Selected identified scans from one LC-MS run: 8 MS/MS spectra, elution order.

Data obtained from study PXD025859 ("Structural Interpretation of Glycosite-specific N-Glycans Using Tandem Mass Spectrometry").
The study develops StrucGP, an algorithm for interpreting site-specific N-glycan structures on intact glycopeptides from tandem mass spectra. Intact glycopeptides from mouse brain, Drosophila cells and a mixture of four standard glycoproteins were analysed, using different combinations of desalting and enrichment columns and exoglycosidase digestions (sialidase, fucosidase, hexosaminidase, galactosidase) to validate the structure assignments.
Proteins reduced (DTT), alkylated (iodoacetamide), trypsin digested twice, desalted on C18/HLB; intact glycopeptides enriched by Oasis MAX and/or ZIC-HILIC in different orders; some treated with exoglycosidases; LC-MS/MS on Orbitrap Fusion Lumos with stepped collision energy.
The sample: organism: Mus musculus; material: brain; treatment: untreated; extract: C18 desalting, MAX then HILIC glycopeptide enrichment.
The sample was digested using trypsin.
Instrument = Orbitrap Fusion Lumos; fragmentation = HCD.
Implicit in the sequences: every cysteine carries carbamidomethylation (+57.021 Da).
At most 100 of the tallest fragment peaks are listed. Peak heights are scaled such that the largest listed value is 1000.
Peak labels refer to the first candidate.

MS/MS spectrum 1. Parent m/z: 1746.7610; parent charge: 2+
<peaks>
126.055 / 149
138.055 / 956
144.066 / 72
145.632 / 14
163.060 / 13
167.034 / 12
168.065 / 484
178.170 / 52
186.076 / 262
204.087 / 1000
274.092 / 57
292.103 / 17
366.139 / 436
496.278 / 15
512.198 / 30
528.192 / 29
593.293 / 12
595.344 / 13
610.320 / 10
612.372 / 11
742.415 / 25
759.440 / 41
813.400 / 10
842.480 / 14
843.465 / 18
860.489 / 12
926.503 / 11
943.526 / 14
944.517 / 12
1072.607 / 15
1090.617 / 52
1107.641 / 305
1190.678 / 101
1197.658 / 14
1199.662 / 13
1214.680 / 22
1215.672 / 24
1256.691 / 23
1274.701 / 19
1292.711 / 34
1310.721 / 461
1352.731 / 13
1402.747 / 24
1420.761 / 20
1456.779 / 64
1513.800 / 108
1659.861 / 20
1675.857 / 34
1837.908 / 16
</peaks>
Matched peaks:
* 496.278 = y4
* 610.320 = y5 +N
* 612.372 = b6
* 759.440 = b7 +F
* 860.489 = b8 +T
* 593.293 = y5-NH3
* 595.344 = b6-NH3
* 742.415 = b7-NH3
* 842.480 = b8-H2O
* 843.465 = b8-NH3
* 943.526 = b9-H2O
* 944.517 = b9-NH3
* 138.055 = oxonium HexNAc fragment
* 144.066 = oxonium HexNAc fragment
* 168.065 = oxonium HexNAc-2H2O
* 186.076 = oxonium HexNAc-H2O
* 204.087 = oxonium HexNAc
* 366.139 = oxonium HexHexNAc
* 512.198 = oxonium HexHexNAcFuc
* 528.192 = oxonium Hex2HexNAc
* 1107.641 = Y0
* 1310.721 = Y1
* 1456.779 = Y1+Fuc
* 1513.800 = Y2
* 1659.861 = Y2+Fuc
* 1675.857 = Y3
* 1837.908 = Y4
Rank 1: VLTLANFTTK plus an N-glycan near 2385 Da; its composition is open (strong, 90%)

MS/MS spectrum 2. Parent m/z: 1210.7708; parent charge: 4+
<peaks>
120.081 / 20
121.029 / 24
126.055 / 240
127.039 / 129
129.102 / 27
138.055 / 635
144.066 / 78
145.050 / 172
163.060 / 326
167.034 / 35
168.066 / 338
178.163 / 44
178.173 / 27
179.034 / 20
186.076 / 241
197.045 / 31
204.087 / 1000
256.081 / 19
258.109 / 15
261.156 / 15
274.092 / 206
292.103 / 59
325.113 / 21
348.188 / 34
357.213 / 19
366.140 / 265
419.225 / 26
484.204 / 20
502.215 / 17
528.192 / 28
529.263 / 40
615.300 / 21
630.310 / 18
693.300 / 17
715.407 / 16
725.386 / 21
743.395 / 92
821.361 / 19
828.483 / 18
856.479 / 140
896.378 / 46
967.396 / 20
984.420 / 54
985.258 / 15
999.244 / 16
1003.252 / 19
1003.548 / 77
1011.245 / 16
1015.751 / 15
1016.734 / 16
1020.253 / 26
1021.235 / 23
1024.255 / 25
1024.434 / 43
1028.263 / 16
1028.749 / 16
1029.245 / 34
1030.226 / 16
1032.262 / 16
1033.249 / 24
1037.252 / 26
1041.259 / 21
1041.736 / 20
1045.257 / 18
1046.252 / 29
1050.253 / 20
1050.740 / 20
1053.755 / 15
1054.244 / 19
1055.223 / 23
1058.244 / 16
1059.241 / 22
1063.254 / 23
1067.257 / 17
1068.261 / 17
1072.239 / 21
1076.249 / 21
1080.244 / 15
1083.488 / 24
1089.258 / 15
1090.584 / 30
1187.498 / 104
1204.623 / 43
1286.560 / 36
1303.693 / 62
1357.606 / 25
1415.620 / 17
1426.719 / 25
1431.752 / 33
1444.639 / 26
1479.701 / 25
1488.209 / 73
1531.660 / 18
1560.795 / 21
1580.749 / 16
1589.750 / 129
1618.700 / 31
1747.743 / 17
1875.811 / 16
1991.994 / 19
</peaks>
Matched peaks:
* 261.156 = y2 +NK
* 348.188 = y3 +S
* 419.225 = y4 +A
* 693.300 = y6 +CN
* 821.361 = y7 +Q
* 984.420 = y8 +Y
* 1083.488 = y9 +V
* 1415.620 = y13
* 357.213 = b3 +KID
* 529.263 = b5 +GD
* 630.310 = b6 +T
* 743.395 = b7 +I
* 856.479 = b8 +I
* 1003.548 = b9 +F
* 1090.584 = b10 +S
* 1204.623 = b11 +N
* 1303.693 = b12 +V
* 1431.752 = b13 +Q
* 1560.795 = b14 +E
* 1991.994 = b19
* 129.102 = y1-H2O
* 967.396 = y8-NH3
* 484.204 = y8-NH3^2
* 725.386 = b7-H2O
* 828.483 = a8
* 138.055 = oxonium HexNAc fragment
* 144.066 = oxonium HexNAc fragment
* 168.066 = oxonium HexNAc-2H2O
* 186.076 = oxonium HexNAc-H2O
* 204.087 = oxonium HexNAc
* 366.140 = oxonium HexHexNAc
* 528.192 = oxonium Hex2HexNAc
* 1488.209 = Y0^2
* 1589.750 = Y1^2
* 258.109 = QE internal
* 120.081 = Imm-F
Rank 1: KIDGDTIIFSNVQESSSAVYQCNASNK with an N-glycan of about 1865 Da, composition not settled (strong, 90%)

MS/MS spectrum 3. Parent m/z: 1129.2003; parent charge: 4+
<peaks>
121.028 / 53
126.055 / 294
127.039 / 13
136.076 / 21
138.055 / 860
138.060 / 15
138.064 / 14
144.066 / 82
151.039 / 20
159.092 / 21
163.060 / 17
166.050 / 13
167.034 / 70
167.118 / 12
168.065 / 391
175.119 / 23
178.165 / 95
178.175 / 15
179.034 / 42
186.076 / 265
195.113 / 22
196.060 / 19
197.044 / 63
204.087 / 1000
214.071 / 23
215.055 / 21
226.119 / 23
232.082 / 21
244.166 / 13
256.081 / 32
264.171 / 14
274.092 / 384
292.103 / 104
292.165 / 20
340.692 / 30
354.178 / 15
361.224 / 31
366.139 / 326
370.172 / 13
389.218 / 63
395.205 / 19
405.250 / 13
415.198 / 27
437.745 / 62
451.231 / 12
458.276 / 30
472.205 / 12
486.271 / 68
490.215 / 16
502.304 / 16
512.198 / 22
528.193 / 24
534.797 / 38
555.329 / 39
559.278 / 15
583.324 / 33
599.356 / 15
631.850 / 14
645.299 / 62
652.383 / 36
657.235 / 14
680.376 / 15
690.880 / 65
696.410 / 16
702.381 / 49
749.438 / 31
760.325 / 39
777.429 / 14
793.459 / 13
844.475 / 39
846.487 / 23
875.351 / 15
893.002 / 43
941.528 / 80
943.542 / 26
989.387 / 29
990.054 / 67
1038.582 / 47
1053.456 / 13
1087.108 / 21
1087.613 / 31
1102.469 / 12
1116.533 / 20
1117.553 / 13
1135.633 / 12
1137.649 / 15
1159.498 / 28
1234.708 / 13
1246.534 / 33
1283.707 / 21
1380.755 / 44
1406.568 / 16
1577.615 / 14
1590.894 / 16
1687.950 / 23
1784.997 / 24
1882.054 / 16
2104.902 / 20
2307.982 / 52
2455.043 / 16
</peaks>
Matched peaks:
* 175.119 = y1 +R
* 395.205 = y3 +GY
* 645.299 = y5 +SY
* 760.325 = y6 +D
* 875.351 = y7 +D
* 989.387 = y8 +N
* 1102.469 = y9 +L
* 1159.498 = y10 +G
* 1246.534 = y11 +S
* 1406.568 = y12 +C
* 1577.615 = y14 +GN
* 415.198 = b3 +LDW
* 1116.533 = b10
* 138.055 = oxonium HexNAc fragment
* 144.066 = oxonium HexNAc fragment
* 168.065 = oxonium HexNAc-2H2O
* 186.076 = oxonium HexNAc-H2O
* 204.087 = oxonium HexNAc
* 274.092 = oxonium NeuAc-H2O
* 292.103 = oxonium NeuAc
* 366.139 = oxonium HexHexNAc
* 512.198 = oxonium HexHexNAcFuc
* 528.193 = oxonium Hex2HexNAc
* 657.235 = oxonium HexHexNAcNeuAc
* 2104.902 = Y0
* 2307.982 = Y1
* 136.076 = Imm-Y
* 159.092 = Imm-W
Rank 1: LDWLGNCSGLNDDSYGYR, glycosylated (about 2409 Da of glycan, composition uncertain) (strong, 90%)

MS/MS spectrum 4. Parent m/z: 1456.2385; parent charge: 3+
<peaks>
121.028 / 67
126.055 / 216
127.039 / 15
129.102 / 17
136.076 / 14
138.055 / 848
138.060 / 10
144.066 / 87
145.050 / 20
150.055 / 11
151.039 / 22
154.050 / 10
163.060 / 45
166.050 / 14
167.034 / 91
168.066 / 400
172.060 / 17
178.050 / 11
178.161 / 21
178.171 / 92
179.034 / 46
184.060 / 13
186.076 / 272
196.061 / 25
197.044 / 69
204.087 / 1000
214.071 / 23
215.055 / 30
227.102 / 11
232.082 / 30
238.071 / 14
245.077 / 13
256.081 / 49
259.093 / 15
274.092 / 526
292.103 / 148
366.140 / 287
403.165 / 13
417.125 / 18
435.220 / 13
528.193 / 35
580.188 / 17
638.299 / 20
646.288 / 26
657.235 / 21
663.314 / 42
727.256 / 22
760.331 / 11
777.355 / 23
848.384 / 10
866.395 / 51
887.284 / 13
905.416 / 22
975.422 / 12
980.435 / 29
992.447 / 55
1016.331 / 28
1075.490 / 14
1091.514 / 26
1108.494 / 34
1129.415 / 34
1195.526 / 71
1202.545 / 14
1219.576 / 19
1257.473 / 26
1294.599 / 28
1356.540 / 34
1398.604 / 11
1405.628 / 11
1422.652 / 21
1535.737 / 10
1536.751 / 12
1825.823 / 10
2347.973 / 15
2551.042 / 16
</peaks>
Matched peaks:
* 435.220 = y4
* 663.314 = y6 +PM
* 777.355 = y7 +N
* 905.416 = y9 +GA
* 992.447 = y10 +S
* 1091.514 = y11 +V
* 1219.576 = y12 +Q
* 245.077 = b2 +DE
* 417.125 = b4 +GD
* 580.188 = b5 +Y
* 727.256 = b6 +F
* 887.284 = b7 +C
* 1016.331 = b8 +E
* 1129.415 = b9 +L
* 1257.473 = b10 +Q
* 1356.540 = b11 +V
* 129.102 = y1-H2O
* 646.288 = y6-NH3
* 760.331 = y7-NH3
* 975.422 = y10-NH3
* 1202.545 = y12-NH3
* 138.055 = oxonium HexNAc fragment
* 144.066 = oxonium HexNAc fragment
* 168.066 = oxonium HexNAc-2H2O
* 186.076 = oxonium HexNAc-H2O
* 204.087 = oxonium HexNAc
* 274.092 = oxonium NeuAc-H2O
* 292.103 = oxonium NeuAc
* 366.140 = oxonium HexHexNAc
* 528.193 = oxonium Hex2HexNAc
* 657.235 = oxonium HexHexNAcNeuAc
* 2347.973 = Y0
* 2551.042 = Y1
* 403.165 = CEL internal
* 136.076 = Imm-Y
Rank 1: DEGDYFCELQVSGANPMSSNK with an N-glycan of about 2019 Da, composition not settled (strong, 90%)

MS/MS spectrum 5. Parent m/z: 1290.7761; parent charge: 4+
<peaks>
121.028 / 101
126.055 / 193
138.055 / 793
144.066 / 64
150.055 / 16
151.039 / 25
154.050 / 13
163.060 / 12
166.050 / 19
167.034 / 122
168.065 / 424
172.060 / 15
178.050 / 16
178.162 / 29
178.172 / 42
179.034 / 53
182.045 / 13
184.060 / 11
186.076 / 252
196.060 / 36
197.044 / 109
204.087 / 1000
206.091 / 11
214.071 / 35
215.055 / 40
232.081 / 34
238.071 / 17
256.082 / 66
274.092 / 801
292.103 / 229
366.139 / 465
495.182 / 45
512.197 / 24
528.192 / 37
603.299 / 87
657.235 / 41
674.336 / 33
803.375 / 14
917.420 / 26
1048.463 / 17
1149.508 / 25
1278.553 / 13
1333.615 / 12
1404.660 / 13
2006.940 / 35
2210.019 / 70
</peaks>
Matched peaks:
* 603.299 = y5
* 674.336 = y6 +A
* 803.375 = y7 +E
* 917.420 = y8 +N
* 1048.463 = y9 +M
* 1149.508 = y10 +T
* 1278.553 = y11 +E
* 1333.615 = b12
* 1404.660 = b13 +A
* 138.055 = oxonium HexNAc fragment
* 144.066 = oxonium HexNAc fragment
* 168.065 = oxonium HexNAc-2H2O
* 186.076 = oxonium HexNAc-H2O
* 204.087 = oxonium HexNAc
* 274.092 = oxonium NeuAc-H2O
* 292.103 = oxonium NeuAc
* 366.139 = oxonium HexHexNAc
* 512.197 = oxonium HexHexNAcFuc
* 528.192 = oxonium Hex2HexNAc
* 657.235 = oxonium HexHexNAcNeuAc
* 2006.940 = Y0
* 2210.019 = Y1
Rank 1: AVISMLNETMNEAPEETK plus an N-glycan near 3153 Da; its composition is open (strong, 90%)

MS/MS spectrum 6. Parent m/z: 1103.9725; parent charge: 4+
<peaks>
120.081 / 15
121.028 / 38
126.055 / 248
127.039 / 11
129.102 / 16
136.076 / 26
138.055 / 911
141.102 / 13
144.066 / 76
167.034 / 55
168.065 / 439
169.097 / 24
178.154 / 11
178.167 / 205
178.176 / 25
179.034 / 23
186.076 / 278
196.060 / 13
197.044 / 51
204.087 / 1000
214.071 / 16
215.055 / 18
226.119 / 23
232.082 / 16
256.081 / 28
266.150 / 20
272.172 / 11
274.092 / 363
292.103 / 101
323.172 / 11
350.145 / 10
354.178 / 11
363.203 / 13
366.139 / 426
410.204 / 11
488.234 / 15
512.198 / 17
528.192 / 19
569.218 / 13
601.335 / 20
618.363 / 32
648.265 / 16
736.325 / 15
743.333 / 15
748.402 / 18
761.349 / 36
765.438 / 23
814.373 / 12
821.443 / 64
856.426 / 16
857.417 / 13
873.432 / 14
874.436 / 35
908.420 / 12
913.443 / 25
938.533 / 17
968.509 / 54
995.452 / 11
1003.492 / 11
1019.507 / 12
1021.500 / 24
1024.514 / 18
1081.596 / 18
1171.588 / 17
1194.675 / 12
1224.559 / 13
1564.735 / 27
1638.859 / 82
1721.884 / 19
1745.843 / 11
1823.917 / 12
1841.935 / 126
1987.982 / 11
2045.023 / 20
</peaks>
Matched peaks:
* 618.363 = y5
* 765.438 = y6 +F
* 648.265 = b6
* 761.349 = b7 +L
* 874.436 = b8 +I
* 1021.500 = b9 +F
* 129.102 = y1-H2O
* 601.335 = y5-NH3
* 748.402 = y6-NH3
* 743.333 = b7-H2O
* 856.426 = b8-H2O
* 857.417 = b8-NH3
* 1003.492 = b9-H2O
* 138.055 = oxonium HexNAc fragment
* 144.066 = oxonium HexNAc fragment
* 168.065 = oxonium HexNAc-2H2O
* 186.076 = oxonium HexNAc-H2O
* 204.087 = oxonium HexNAc
* 274.092 = oxonium NeuAc-H2O
* 292.103 = oxonium NeuAc
* 366.139 = oxonium HexHexNAc
* 512.198 = oxonium HexHexNAcFuc
* 528.192 = oxonium Hex2HexNAc
* 1638.859 = Y0
* 1841.935 = Y1
* 1987.982 = Y1+Fuc
* 2045.023 = Y2
* 120.081 = Imm-F
Rank 1: MTQESALIFPFLNK carrying about 2774 Da of N-glycan of unsettled composition (strong, 90%)

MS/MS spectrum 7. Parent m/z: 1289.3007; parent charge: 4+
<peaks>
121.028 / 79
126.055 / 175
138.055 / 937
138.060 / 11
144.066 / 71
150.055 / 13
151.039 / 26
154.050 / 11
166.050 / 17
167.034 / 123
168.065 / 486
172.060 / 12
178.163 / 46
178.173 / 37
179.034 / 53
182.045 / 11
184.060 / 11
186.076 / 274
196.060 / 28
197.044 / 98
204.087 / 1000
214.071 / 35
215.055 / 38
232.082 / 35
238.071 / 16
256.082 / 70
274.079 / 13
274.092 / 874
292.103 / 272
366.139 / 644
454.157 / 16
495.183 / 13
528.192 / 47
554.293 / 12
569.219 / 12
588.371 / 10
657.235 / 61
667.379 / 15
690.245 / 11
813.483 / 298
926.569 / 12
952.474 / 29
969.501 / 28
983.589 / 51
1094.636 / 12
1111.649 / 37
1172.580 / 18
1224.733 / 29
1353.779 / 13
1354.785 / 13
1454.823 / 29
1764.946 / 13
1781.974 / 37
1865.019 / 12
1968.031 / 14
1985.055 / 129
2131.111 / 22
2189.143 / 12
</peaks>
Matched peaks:
* 588.371 = y6
* 813.483 = y9 +PGA
* 926.569 = y10 +I
* 983.589 = y11 +G
* 1111.649 = y12 +Q
* 1224.733 = y13 +I
* 1353.779 = y14 +E
* 1454.823 = y15 +T
* 969.501 = b9
* 952.474 = b9-NH3
* 138.055 = oxonium HexNAc fragment
* 144.066 = oxonium HexNAc fragment
* 168.065 = oxonium HexNAc-2H2O
* 186.076 = oxonium HexNAc-H2O
* 204.087 = oxonium HexNAc
* 274.092 = oxonium NeuAc-H2O
* 292.103 = oxonium NeuAc
* 366.139 = oxonium HexHexNAc
* 528.192 = oxonium Hex2HexNAc
* 657.235 = oxonium HexHexNAcNeuAc
* 1781.974 = Y0
* 1985.055 = Y1
* 2131.111 = Y1+Fuc
* 1354.785 = y14+i
Rank 1: NN(HexNAc6Hex7Fuc1NeuAc3)VTEIQGIPGAASGLIK (strong, 90%)
Modifications: an N-glycan of composition HexNAc6Hex7Fuc1NeuAc3 on N2; Calculated mass: 5153.1585 Da; Explained intensity: 83%; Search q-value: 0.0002

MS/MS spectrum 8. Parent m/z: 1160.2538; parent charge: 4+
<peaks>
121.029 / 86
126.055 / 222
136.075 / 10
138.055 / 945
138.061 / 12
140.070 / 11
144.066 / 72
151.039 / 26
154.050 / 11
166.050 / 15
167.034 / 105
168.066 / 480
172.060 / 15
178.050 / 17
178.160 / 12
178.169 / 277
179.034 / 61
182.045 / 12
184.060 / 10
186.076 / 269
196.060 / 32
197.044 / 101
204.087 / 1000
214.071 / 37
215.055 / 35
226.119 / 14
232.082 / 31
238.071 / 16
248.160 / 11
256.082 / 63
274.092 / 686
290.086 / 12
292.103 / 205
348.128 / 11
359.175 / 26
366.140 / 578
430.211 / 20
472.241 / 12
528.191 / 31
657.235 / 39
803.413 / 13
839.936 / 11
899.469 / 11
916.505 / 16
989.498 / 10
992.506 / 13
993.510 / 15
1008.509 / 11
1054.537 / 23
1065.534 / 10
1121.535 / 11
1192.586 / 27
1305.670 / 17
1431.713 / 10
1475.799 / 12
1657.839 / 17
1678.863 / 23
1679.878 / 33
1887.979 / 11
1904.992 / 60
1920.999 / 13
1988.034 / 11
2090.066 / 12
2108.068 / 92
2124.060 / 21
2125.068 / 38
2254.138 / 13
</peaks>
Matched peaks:
* 248.160 = y2 +TK
* 989.498 = y8
* 1475.799 = y12
* 359.175 = b3 +LMN
* 430.211 = b4 +A
* 803.413 = b7 +PLY
* 1657.839 = b14
* 899.469 = b8-NH3
* 138.055 = oxonium HexNAc fragment
* 144.066 = oxonium HexNAc fragment
* 168.066 = oxonium HexNAc-2H2O
* 186.076 = oxonium HexNAc-H2O
* 204.087 = oxonium HexNAc
* 274.092 = oxonium NeuAc-H2O
* 292.103 = oxonium NeuAc
* 366.140 = oxonium HexHexNAc
* 528.191 = oxonium Hex2HexNAc
* 657.235 = oxonium HexHexNAcNeuAc
* 1054.537 = Y1^2
* 1904.992 = Y0
* 2108.068 = Y1
* 2254.138 = Y1+Fuc
* 136.075 = Imm-Y
Rank 1: LMNAPLYLAEWQNITK with an N-glycan of about 2733 Da, composition not settled (strong, 90%)